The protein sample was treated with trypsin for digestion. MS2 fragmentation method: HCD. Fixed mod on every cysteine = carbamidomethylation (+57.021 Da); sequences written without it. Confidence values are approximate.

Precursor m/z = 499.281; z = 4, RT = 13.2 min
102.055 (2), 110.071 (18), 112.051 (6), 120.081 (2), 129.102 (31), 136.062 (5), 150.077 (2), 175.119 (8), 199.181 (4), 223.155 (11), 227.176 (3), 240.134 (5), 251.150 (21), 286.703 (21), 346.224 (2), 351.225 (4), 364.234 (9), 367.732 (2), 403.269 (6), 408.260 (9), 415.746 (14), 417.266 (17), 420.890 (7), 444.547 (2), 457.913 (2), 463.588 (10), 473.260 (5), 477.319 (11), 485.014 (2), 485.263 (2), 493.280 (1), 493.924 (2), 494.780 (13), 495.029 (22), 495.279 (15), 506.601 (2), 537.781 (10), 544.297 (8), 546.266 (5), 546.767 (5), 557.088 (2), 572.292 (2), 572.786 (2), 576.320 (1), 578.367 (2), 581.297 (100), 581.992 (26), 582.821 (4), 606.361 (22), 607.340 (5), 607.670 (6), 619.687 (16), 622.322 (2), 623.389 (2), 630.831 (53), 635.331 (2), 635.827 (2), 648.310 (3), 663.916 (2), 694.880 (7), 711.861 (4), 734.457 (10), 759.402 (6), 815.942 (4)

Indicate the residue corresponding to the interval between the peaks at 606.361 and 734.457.
The interval measures 128.096 and matches lysine (K), residue mass 128.095.

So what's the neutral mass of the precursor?
Multiplying (m/z − 1.00728) by 4 gives a neutral mass of 1993.095 Da.

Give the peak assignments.
175.119,y1
286.703,y4^2
351.225,y5^2
415.746,y6^2
473.260,y7^2
537.781,y8^2
581.297,y9^2
630.831,y10^2
420.890,y10^3
694.880,y11^2
463.588,y11^3
759.402,y12^2
506.601,y12^3
815.942,y13^2
544.297,y13^3
581.992,y14^3
619.687,y15^3
251.150,b2
364.234,b3
477.319,b4
606.361,b5
734.457,b6
367.732,b6^2
417.266,b7^2
582.821,b10^2
711.861,b12^2
607.340,b15^3
572.292,y9-H2O^2
572.786,y9-NH3^2
622.322,y10-NH3^2
346.224,b3-H2O
408.260,b7-H2O^2
223.155,a2
578.367,a5
494.780,parent-H2O^4
495.029,parent-NH3^4
199.181,internal LI-CO
227.176,internal LI
102.055,imm E
110.071,imm H
495.279,parent-NH3^4+i
607.670,b15^3+i

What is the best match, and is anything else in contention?
* HLILEKVSEDEELRKR, probability 0.99

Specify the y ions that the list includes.
y1, y4, y5, y6, y7, y8, y9, y10, y11, y12, y13, y14 and y15.

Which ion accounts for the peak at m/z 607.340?
It is b15^3 at m/z 607.340: the first 15 residues (HLILEKVSEDEELRK), charge 3+.